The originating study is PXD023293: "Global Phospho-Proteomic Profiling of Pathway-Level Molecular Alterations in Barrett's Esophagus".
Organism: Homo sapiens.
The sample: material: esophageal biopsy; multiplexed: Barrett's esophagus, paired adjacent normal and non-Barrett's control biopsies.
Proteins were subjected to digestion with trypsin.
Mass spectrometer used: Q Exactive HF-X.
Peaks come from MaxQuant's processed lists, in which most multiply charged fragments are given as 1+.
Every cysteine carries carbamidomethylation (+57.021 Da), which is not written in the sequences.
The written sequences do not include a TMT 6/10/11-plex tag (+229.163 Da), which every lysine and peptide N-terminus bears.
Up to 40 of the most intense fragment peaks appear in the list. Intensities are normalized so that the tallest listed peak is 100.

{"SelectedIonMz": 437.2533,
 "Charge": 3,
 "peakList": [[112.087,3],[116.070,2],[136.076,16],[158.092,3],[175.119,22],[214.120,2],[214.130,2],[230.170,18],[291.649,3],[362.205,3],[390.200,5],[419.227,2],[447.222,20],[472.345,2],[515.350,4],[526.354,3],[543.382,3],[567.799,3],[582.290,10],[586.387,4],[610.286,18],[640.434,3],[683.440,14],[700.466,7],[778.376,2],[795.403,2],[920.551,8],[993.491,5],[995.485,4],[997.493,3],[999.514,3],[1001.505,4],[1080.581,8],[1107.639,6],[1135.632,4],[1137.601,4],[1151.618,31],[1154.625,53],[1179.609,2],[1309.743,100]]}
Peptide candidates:
1) CGYPAKR | 98%
Cleavages seen: 5 of 6
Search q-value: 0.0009
Protein: Large ribosomal subunit protein eL37 (RPL37, P61927)
Neutral mass: 1308.738 Da
Order not fixed by the main ion series: P4-A5
Assigned peaks:
112.087	immonium R-NH3
136.076	immonium Y
158.092	y1-NH3
175.119	y1
230.170	whole tag
362.205	a1
390.200	b1
419.227	a2
447.222	b2
515.350	y2-NH3
526.354	internal-PAK
582.290	a3
586.387	y3-NH3
610.286	b3
683.440	y4-NH3
700.466	y4
778.376	b5
920.551	y6
1107.639	a6
1135.632	b6
1309.743	parent